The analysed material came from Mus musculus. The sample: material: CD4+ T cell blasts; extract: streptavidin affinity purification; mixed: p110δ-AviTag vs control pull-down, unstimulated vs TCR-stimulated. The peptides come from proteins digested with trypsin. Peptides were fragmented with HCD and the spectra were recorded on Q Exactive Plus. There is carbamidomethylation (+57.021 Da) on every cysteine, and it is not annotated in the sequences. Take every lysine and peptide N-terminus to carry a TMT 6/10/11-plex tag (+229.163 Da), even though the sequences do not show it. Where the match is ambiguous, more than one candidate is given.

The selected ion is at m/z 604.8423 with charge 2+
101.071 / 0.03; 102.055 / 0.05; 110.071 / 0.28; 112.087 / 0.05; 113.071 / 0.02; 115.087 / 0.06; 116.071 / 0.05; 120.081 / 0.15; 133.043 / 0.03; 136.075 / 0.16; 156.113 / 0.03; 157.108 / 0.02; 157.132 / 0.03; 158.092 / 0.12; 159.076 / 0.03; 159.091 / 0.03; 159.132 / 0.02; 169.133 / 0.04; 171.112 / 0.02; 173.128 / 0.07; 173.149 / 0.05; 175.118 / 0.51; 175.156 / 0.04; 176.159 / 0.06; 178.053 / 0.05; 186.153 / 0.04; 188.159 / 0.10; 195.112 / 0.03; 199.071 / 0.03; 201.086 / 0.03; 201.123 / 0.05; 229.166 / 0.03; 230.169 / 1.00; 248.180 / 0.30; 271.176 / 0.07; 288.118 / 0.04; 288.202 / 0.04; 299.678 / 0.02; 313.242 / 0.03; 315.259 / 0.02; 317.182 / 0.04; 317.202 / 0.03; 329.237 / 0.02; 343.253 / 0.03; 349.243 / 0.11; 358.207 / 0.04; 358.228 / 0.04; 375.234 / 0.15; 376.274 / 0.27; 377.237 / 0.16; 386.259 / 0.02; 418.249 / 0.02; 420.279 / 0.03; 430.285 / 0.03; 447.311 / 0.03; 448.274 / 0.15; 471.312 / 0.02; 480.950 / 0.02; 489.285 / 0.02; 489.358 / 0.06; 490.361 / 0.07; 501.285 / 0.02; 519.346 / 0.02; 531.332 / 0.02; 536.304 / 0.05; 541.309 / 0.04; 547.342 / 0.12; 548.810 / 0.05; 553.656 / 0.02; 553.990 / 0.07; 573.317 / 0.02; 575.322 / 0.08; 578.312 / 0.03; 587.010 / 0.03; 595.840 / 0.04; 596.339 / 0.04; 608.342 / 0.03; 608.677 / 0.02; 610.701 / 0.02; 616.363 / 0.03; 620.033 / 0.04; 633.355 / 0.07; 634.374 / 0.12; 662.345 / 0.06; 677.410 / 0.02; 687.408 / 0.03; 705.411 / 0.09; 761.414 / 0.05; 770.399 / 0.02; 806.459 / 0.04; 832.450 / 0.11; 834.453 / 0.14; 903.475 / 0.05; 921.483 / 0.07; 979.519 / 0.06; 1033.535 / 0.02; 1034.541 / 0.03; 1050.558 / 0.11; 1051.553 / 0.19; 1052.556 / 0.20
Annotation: y1 175.118; y2 288.202; y3 375.234; y6 662.345; y7 761.414; y8 832.450; b1 377.237; b2 448.274; b3 547.342; b4 634.374; b5 705.411; b6 834.453; b7 921.483; y1-H2O 157.108; y1-NH3 158.092; y2-NH3 271.176; y3-NH3 358.207; b4-H2O 616.363; b7-H2O 903.475; a1 349.243; a2 420.279; a3 519.346; a6 806.459; precursor-H2O^2 595.840; internal SAE 288.118; imm E 102.055; imm R-NH3 112.087; imm F 120.081; intact tag 230.169; precursor-H2O^2 isotope 596.339
Candidates:
1) FAVSAESLR: very high, 99%
Formula: C51[13C]4H90N13[15N]O16; Intensity explained: 49%; Bonds covered: 8 of 8; Source protein: Cytoplasmic dynein 1 light intermediate chain 2 (Dync1li2, Q6PDL0); Protein's organism: Mus musculus; Observed mass: 1207.670 Da; Order not fixed by the main ion series: none